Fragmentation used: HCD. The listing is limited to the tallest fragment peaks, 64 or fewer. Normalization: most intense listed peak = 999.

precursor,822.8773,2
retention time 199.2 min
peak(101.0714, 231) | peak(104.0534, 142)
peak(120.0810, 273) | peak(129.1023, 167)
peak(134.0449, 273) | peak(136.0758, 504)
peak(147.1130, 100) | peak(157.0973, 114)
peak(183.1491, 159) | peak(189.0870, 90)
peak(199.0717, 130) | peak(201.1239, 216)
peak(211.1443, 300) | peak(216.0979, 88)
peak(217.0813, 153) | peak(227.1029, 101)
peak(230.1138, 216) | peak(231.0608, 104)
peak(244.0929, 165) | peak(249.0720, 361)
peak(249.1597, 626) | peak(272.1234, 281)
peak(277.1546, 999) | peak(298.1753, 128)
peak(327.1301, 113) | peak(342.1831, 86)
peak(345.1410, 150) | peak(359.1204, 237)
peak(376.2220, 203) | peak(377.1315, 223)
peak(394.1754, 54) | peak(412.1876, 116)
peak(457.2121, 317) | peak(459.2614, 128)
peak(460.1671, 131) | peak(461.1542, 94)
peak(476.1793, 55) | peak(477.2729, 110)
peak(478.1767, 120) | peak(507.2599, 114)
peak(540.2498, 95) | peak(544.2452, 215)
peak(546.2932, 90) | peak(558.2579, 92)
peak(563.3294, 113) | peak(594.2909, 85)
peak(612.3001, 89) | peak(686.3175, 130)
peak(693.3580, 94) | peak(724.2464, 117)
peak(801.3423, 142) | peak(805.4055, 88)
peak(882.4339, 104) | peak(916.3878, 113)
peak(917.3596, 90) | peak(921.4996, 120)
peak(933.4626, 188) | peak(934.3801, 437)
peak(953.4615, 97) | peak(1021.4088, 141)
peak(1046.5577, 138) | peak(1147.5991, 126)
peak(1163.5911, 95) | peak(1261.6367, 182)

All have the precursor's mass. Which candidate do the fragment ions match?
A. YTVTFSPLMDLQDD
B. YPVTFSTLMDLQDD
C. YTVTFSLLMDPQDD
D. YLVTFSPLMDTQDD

YLVTFSPLMDTQDD, choice D.

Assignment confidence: very high, 99%
Fragment annotation: {"y1": 134.0449, "y2": 249.0720, "y3": 377.1315, "y4": 478.1767, "y6": 724.2464, "y8": 934.3801, "y9": 1021.4088, "b2": 277.1546, "b3": 376.2220, "b4": 477.2729, "b8": 921.4996, "y2-18": 231.0608, "y3-18": 359.1204, "y4-18": 460.1671, "y4-17": 461.1542, "y8-17": 917.3596, "b4-18": 459.2614, "b6-18": 693.3580, "a2": 249.1597, "int PL-28": 183.1491, "int DT-28": 189.0870, "int DT-18": 199.0717, "int VT": 201.1239, "int PL": 211.1443, "int QD-28": 216.0979, "int DT": 217.0813, "int TQ": 230.1138, "int QD": 244.0929, "int SPL": 298.1753, "int DTQ-18": 327.1301, "int PLM": 342.1831, "int DTQ": 345.1410, "int PLMD": 457.2121, "int MDTQ": 476.1793, "int PLMDT": 558.2579, "int PLMDTQ": 686.3175, "Imm-Q": 101.0714, "Imm-M": 104.0534, "Imm-F": 120.0810, "Imm-Y": 136.0758}